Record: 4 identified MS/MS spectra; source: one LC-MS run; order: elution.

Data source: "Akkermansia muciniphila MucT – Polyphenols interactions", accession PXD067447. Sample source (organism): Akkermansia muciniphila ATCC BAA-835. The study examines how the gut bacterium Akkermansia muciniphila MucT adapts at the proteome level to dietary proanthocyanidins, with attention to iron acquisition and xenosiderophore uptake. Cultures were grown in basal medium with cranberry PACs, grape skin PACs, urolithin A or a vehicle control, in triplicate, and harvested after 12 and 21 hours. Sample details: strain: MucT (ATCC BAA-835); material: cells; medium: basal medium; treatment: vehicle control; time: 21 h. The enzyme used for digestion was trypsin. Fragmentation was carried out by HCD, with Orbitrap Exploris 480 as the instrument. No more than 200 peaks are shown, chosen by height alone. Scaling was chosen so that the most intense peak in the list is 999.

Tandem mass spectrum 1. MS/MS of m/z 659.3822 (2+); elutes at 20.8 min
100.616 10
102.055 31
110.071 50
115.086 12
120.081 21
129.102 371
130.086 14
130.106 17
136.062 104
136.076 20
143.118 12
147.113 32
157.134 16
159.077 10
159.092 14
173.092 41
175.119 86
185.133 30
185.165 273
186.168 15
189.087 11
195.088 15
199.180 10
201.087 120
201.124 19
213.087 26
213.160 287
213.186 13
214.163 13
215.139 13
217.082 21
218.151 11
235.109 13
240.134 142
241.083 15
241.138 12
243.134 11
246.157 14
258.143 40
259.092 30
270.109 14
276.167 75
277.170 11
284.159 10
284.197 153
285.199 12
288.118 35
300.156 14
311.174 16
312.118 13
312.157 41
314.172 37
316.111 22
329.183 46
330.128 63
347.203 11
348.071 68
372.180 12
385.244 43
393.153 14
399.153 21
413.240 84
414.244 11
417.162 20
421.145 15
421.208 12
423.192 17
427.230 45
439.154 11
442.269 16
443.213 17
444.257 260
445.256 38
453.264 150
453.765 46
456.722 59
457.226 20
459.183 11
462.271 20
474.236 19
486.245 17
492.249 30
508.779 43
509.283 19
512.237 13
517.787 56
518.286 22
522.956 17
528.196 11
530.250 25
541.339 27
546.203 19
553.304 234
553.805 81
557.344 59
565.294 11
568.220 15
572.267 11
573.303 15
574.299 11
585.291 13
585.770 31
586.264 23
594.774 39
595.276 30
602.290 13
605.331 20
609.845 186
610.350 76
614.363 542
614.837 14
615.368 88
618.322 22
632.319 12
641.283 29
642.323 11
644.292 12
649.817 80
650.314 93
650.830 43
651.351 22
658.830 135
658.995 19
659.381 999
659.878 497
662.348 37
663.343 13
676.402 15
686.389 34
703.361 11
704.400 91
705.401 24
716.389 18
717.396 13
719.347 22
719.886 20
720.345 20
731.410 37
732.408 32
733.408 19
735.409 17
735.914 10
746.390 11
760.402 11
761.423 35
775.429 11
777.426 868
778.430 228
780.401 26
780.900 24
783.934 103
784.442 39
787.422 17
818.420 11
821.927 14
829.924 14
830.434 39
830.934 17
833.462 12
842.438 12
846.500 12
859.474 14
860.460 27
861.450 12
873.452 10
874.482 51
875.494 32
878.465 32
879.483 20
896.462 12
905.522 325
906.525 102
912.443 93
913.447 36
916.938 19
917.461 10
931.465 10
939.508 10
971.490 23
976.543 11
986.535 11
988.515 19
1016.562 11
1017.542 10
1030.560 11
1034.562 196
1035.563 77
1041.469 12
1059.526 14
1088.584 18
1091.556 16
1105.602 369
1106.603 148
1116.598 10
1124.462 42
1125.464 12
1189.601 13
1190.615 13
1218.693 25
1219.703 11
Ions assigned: 175.119 is y1, 246.157 is y2, 347.203 is y3, 444.257 is y4, 557.344 is y5, 614.363 is y6, 777.426 is y7, 905.522 is y8, 453.264 is y8(2+), 1034.562 is y9, 517.787 is y9(2+), 1105.602 is y10, 553.304 is y10(2+), 1218.693 is y11, 609.845 is y11(2+), 213.160 is b2, 284.197 is b3, 413.240 is b4, 541.339 is b5, 704.400 is b6, 761.423 is b7, 427.230 is y4-17, 760.402 is y7-17, 1016.562 is y9-18, 1017.542 is y9-17, 508.779 is y9-18(2+), 1088.584 is y10-17, 686.389 is b6-18, 185.165 is a2, 385.244 is a4, 676.402 is a6, 659.381 is prec(2+), 173.092 is TA internal, 201.087 is AE internal, 240.134 is EK-18 internal, 258.143 is EK internal, 311.174 is AEK-18 internal, 314.172 is LAE internal, 329.183 is AEK internal, 421.208 is EKY internal, 442.269 is LAEK internal, 462.271 is KYGL internal, 492.249 is AEKY internal, 102.055 is E immonium, 136.076 is Y immonium, 186.168 is a2 iso1, 214.163 is b2 iso1, 241.138 is EK-18 internal iso1, 285.199 is b3 iso1, 414.244 is b4 iso1, 445.256 is y4 iso1, 453.765 is y8(2+) iso1, 509.283 is y9-18(2+) iso1, 518.286 is y9(2+) iso1, 553.805 is y10(2+) iso1, 610.350 is y11(2+) iso1, 615.368 is y6 iso1, 659.878 is prec(2+) iso1, 705.401 is b6 iso1, 778.430 is y7 iso1, 906.525 is y8 iso1, 1035.563 is y9 iso1, 1106.603 is y10 iso1, 1219.703 is y11 iso1
Best match: VLAEKYGLPTAR (confidence 0.99)

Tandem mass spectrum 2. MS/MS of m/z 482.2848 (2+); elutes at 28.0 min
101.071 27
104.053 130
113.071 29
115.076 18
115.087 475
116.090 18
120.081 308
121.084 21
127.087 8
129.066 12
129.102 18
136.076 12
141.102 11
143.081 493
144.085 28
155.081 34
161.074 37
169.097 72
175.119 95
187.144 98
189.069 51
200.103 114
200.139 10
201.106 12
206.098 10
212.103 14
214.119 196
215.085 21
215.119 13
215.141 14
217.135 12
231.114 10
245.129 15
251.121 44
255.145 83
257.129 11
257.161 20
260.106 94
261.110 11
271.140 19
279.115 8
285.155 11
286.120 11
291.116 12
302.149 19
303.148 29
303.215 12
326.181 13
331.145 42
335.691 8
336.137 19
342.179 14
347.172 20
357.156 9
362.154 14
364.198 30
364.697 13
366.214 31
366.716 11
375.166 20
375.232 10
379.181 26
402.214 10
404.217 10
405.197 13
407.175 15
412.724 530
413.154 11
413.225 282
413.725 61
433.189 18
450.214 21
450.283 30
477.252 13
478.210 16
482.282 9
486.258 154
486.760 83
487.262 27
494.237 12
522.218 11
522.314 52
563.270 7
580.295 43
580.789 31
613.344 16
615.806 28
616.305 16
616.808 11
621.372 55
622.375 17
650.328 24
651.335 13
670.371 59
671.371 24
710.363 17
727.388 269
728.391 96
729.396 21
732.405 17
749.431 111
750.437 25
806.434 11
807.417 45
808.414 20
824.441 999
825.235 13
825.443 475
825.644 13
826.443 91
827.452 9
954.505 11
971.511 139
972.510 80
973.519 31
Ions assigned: 175.119 is y1, 375.232 is y3, 621.372 is y5, 749.431 is y6, 215.141 is b2, 257.161 is y2-17, 732.405 is y6-17, 366.214 is y6-18(2+), 187.144 is a2, 482.282 is prec(2+), 101.071 is Q immonium, 120.081 is F immonium, 121.084 is F immonium iso1, 366.716 is y6-18(2+) iso1, 622.375 is y5 iso1, 750.437 is y6 iso1
Best match: TLQVFTVR (confidence 0.90)
Probably mixed in: AAAAGMFPGGYFKR, charge 3, m/z 481.91; its peaks: 143.081 is b2, 214.119 is b3, 285.155 is b4, 303.215 is y2, 342.179 is b5, 450.283 is y3, 613.344 is y4, 670.371 is y5, 727.388 is y6, 824.441 is y7, 971.511 is y8

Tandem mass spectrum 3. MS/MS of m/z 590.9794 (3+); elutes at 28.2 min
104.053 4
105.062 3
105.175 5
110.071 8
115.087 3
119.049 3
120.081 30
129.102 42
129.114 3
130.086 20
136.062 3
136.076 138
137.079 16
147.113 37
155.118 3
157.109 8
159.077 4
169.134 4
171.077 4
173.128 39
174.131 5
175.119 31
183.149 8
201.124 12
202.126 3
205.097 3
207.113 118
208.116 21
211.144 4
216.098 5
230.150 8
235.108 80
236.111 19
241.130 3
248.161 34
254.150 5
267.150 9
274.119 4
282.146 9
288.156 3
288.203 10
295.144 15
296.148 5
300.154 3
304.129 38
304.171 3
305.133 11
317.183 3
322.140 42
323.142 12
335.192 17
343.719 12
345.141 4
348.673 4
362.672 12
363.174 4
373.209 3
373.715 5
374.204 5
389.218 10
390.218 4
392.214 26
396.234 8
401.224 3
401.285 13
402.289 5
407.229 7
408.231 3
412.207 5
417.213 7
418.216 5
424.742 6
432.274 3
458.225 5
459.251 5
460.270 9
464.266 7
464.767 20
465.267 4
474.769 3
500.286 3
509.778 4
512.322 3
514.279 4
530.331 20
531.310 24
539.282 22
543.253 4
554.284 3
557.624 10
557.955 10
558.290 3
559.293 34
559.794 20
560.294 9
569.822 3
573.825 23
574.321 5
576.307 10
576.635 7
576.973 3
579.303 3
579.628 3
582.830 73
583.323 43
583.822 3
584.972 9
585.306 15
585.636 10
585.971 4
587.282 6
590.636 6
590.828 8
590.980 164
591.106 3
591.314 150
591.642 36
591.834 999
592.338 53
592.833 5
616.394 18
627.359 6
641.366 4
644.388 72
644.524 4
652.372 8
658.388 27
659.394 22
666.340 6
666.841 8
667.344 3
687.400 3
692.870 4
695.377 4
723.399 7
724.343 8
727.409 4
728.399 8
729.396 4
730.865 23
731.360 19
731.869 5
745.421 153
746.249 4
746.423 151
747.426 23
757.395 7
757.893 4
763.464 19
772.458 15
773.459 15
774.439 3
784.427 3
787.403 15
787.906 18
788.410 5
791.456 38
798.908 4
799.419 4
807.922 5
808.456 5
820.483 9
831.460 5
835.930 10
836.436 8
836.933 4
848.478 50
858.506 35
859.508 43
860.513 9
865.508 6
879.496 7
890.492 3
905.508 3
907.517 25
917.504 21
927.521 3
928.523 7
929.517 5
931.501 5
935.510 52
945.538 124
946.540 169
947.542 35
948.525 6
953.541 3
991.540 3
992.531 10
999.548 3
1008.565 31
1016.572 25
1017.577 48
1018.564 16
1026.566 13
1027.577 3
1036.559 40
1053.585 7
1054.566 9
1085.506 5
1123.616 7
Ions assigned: 175.119 is y1, 343.719 is y5(2+), 948.525 is y7, 474.769 is y7(2+), 692.870 is y11(2+), 757.395 is y12(2+), 587.282 is b5, 724.343 is b6, 362.672 is b6(2+), 412.207 is b7(2+), 1085.506 is b9, 543.253 is b9(2+), 798.908 is b13(2+), 157.109 is y1-18, 784.427 is y6-17, 931.501 is y7-17, 241.130 is b2-17, 584.972 is prec-18(3+), 585.306 is prec-17(3+), 590.980 is prec(3+), 110.071 is H immonium, 120.081 is F immonium, 129.114 is R immonium, 363.174 is b6(2+) iso1, 585.636 is prec-17(3+) iso1, 585.971 is prec-17(3+) iso2, 591.314 is prec(3+) iso1, 757.893 is y12(2+) iso1
Best match: TREAEHVFDELLRR (confidence 0.90)
Probably mixed in: RFGVALFGSTK, charge 2, m/z 591.84; its peaks: 147.113 is y1, 248.161 is y2, 335.192 is y3, 392.214 is y4, 460.270 is b4, 539.282 is y5, 644.388 is b6, 652.372 is y6, 791.456 is b7, 848.478 is b8, 879.496 is y9, 935.510 is b9, 1026.566 is y10, 1036.559 is b10

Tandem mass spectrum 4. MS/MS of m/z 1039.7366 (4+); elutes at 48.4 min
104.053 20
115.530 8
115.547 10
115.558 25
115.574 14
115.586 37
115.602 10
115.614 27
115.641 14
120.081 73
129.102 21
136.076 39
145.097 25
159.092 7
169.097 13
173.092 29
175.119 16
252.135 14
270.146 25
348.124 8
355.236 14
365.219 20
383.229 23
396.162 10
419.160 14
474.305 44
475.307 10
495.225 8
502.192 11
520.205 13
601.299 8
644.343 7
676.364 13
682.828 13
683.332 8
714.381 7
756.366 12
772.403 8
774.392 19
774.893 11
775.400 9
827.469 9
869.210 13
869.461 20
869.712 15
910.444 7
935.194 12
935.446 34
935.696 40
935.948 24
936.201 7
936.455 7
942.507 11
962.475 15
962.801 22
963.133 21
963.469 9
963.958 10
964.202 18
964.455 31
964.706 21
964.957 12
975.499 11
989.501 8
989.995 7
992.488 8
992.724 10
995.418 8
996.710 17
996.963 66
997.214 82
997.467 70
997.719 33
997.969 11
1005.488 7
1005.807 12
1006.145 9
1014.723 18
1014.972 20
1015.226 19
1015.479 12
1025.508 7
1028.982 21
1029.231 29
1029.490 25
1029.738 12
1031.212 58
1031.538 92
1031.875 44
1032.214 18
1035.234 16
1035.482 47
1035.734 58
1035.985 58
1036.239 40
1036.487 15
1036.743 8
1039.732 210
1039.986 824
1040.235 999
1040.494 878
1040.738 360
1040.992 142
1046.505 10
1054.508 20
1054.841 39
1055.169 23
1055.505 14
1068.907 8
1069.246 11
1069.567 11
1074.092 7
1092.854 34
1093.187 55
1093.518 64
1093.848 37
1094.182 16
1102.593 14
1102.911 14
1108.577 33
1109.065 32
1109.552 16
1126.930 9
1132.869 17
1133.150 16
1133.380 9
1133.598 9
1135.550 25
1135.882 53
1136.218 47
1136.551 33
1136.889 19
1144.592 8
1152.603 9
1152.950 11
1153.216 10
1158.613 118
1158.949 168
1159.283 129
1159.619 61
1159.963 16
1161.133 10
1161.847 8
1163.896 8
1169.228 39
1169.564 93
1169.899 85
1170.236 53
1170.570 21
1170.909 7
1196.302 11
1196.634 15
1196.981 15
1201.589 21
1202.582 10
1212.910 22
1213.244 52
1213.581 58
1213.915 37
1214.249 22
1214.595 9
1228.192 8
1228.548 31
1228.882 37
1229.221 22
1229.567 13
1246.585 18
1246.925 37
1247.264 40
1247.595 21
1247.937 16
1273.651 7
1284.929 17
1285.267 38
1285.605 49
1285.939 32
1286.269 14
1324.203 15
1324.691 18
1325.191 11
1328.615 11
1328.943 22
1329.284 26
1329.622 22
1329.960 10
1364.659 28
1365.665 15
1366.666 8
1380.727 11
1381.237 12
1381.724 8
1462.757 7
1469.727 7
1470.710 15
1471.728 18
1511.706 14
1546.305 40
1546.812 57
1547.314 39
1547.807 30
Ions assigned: 175.119 is y1, 474.305 is y4, 676.364 is y6, 644.343 is y11(2+), 989.501 is y16(2+), 1046.505 is y17(2+), 962.475 is y24(3+), 1005.488 is y25(3+), 1054.508 is y26(3+), 1092.854 is y27(3+), 1135.550 is y28(3+), 1169.228 is y29(3+), 1212.910 is y30(3+), 1246.585 is y31(3+), 1284.929 is y32(3+), 963.958 is y32(4+), 1328.615 is y33(3+), 996.710 is y33(4+), 173.092 is b2, 419.160 is b4, 520.205 is b5, 995.418 is b9, 1228.192 is b31(3+), 1109.552 is y19-18(2+), 502.192 is b5-18, 145.097 is a2, 1035.234 is prec-18(4+), 1035.482 is prec-17(4+), 1039.732 is prec(4+), 348.124 is MDT internal, 104.053 is M immonium, 120.081 is F immonium, 159.092 is W immonium, 475.307 is y4 iso1, 962.801 is y24(3+) iso1, 963.133 is y24(3+) iso2, 963.469 is y24(3+) iso3, 964.202 is y32(4+) iso1, 964.455 is y32(4+) iso2, 964.706 is y32(4+) iso3, 989.995 is y16(2+) iso1, 996.963 is y33(4+) iso1, 997.214 is y33(4+) iso2, 997.467 is y33(4+) iso3, 1035.734 is prec-17(4+) iso1, 1035.985 is prec-17(4+) iso2, 1036.239 is prec-17(4+) iso3, 1039.986 is prec(4+) iso1, 1040.235 is prec(4+) iso2, 1040.494 is prec(4+) iso3, 1054.841 is y26(3+) iso1, 1055.169 is y26(3+) iso2, 1055.505 is y26(3+) iso3, 1093.187 is y27(3+) iso1, 1093.518 is y27(3+) iso2, 1093.848 is y27(3+) iso3, 1135.882 is y28(3+) iso1, 1136.218 is y28(3+) iso2, 1136.551 is y28(3+) iso3, 1169.564 is y29(3+) iso1, 1169.899 is y29(3+) iso2, 1170.236 is y29(3+) iso3, 1213.244 is y30(3+) iso1, 1213.581 is y30(3+) iso2, 1213.915 is y30(3+) iso3, 1246.925 is y31(3+) iso1, 1247.264 is y31(3+) iso2, 1247.595 is y31(3+) iso3, 1285.267 is y32(3+) iso1, 1285.605 is y32(3+) iso2, 1285.939 is y32(3+) iso3, 1328.943 is y33(3+) iso1, 1329.284 is y33(3+) iso2, 1329.622 is y33(3+) iso3
Best match: TAMDTMTKDFESMQFRSGNPFEWMLVQRDSDLVSR (confidence 0.90)